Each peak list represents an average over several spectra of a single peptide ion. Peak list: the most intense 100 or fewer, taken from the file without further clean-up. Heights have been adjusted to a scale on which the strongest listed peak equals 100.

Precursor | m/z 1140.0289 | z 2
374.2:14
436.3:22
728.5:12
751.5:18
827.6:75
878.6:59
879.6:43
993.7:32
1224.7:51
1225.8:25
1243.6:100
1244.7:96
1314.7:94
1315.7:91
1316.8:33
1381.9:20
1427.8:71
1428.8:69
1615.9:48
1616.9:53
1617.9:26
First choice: AM[Oxidation]ALNM[Oxidation]GMLASYDQSVELFR
ID confidence: 0.75
Close rivals: AMALNM[Oxidation]GM[Oxidation]LASYDQSVELFR, probability 0.05; AM[Oxidation]ALNMGM[Oxidation]LASYDQSVELFR, probability 0.05
The fragments leave the site open.
Fragment assignments, assuming the first:
| m/z | ion |
|---|---|
| 878.6 | y7 |
| 879.6 | y7 13C |
| 993.7 | y8 |
| 1243.6 | y10 |
| 1244.7 | y10 13C |
| 1314.7 | y11 |
| 1315.7 | y11 13C |
| 1427.8 | y12 |
| 1428.8 | y12 13C |
| 1615.9 | y14 |
| 1616.9 | b15 |
| 1617.9 | b15 13C |

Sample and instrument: Source species: Zea mays. Ion dissociation was performed by HCD. MS2 resolution: low (0.5 m/z tolerance).